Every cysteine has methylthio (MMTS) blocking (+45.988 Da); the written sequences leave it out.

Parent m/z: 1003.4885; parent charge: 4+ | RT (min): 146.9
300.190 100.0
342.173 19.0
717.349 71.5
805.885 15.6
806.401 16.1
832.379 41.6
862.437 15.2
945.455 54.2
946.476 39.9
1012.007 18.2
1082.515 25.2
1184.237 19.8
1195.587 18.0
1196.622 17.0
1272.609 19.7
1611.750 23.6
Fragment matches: y6 at 717.35, y7 at 832.38, y8 at 945.46, y9 at 1082.52, y10 at 1195.59, y14++ at 805.89, y15++ at 862.44, y22++ at 1272.61, b3 at 300.19, internal NNI at 342.17
Likeliest peptide: SIVYNNIEGSDFKPYM(ox)DALNIGKDDLHLDGELQDR 0.90
Elemental formula: C174H268N46O61S; Precursor error: +6.1 ppm; Intensity explained: 74%; From protein: Cell membrane protein YLR413W (YLR413W, Q06689); Residues: 487-521; Precursor neutral mass: 4009.925 Da; Residues whose order the peaks leave open: S1-V3, Y4-K13, P14-N20, G22-D25, G30-R35

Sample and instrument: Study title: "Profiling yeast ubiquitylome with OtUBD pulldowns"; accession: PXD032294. This one is from Saccharomyces cerevisiae. Sample details: material: whole cell lysate, affinity pulldown eluate; medium: YPD; time: mid-exponential phase. The protease here was trypsin. Spectrometer: Q Exactive.